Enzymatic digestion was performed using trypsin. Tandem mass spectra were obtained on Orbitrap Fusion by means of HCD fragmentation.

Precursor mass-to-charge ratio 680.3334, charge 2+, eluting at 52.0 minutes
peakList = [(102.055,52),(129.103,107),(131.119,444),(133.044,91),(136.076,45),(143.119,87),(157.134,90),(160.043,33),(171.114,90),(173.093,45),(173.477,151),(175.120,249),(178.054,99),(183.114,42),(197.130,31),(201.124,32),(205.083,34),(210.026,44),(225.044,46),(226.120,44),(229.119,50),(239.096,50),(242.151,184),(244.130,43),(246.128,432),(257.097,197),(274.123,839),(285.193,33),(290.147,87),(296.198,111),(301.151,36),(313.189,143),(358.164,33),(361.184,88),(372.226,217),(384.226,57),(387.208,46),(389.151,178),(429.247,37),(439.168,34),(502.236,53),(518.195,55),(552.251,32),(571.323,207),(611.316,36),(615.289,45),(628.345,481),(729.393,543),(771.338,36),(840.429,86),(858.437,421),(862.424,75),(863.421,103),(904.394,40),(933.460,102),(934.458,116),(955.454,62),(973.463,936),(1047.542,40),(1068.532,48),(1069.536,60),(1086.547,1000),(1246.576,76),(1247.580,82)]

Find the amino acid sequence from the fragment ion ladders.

The precursor is at m/z 680.3334, its charge is 2+, and its neutral mass is 1358.652 Da.

y ladder, starting at 19.018 for water plus a proton, read from the C-terminus:
y1 175.120: +156.102 = R
y2 290.147: +115.027 = D
y3 361.184: +71.037 = A
y5 571.323: +210.139 = a gap, perhaps L/I + P
y6 628.345: +57.022 = G
y7 729.393: +101.048 = T
y8 858.437: +129.044 = E
y9 973.463: +115.026 = D
y10 1086.547: +113.084 = L/I
y11 1246.576: +160.029 = C(+57.02)
From the last y ion to the intact peptide (MH+): 113.08 = L/I

b series from the N-terminal end, starting value H+ (1.007):
b2 274.123: +273.116 = a gap, perhaps C(+57.02) + L/I, or S + W
b3 387.208: +113.085 = L/I
b4 502.236: +115.028 = D

From these steps alone: LC[Carbamidomethyl]LDETG[gap 210.139]ADR. L = Leu or Ile.

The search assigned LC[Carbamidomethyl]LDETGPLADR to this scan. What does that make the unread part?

210.139 Da is PL, whose residues add up to 210.137.
Total: 1358.650 Da calculated, 1358.652 Da from the precursor.

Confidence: very high
Peak identities:
mz,ion
102.055,imm(E)
133.044,imm(C(cam))
175.120,y(1)
201.124,internal LD-CO
229.119,internal LD
246.128,a(2)
274.123,b(2)
290.147,y(2)
358.164,internal LDE
361.184,y(3)
387.208,b(3)
389.151,internal C[Carbamidomethyl]LD
502.236,b(4)
518.195,internal C[Carbamidomethyl]LDE
571.323,y(5)
611.316,y(6)-NH3
628.345,y(6)
729.393,y(7)
771.338,b(7)-H2O
840.429,y(8)-H2O
858.437,y(8)
955.454,y(9)-H2O
973.463,y(9)
1068.532,y(10)-H2O
1069.536,y(10)-H2O 13C
1086.547,y(10)
1246.576,y(11)
1247.580,y(11) 13C